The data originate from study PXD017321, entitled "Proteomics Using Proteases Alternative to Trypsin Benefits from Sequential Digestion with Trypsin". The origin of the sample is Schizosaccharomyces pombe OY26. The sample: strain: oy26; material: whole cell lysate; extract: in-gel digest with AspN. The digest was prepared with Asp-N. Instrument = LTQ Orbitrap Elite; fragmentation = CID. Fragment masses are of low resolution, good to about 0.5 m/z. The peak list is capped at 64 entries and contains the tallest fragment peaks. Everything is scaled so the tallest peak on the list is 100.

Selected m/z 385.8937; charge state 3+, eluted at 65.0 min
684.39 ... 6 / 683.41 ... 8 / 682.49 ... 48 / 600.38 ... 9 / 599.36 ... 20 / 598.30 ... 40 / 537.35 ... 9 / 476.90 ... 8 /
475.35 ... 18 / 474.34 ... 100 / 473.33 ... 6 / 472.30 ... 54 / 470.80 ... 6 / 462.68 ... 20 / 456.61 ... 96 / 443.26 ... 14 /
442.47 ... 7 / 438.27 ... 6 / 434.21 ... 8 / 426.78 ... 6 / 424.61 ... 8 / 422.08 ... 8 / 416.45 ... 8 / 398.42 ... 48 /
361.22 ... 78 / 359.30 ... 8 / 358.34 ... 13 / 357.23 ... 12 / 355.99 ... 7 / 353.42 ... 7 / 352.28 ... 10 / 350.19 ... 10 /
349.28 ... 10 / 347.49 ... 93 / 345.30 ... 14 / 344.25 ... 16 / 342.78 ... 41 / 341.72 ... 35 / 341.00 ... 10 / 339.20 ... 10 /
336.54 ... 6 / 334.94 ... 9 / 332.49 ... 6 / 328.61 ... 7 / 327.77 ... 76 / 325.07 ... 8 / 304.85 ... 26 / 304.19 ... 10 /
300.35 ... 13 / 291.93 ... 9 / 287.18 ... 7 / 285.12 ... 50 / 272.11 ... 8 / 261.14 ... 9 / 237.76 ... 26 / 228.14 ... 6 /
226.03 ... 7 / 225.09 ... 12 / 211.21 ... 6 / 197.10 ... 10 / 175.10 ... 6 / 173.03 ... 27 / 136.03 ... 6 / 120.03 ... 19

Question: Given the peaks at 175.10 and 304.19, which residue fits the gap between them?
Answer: Observed 129.09, residue mass 129.04, matched to glutamate (E).

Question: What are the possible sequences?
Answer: RAIMPILGER, probability 0.99

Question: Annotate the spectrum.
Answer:
mz,ion
175.10,y1
304.19,y2
361.22,y3
474.34,y4
237.76,y4²⁺
342.78,y6²⁺
228.14,b2
472.30,b4
285.12,b5²⁺
682.49,b6
341.72,b6²⁺
398.42,b7²⁺
426.78,b8²⁺
287.18,y2-NH3
344.25,y3-NH3
211.21,b2-NH3
473.33,b4+i
475.35,y4+i
683.41,b6+i

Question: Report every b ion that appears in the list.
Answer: b2, b4, b5, b6, b7 and b8.

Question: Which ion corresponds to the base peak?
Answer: m/z 474.34 is labelled y4, which refers to the last 4 residues (LGER), charge 1+.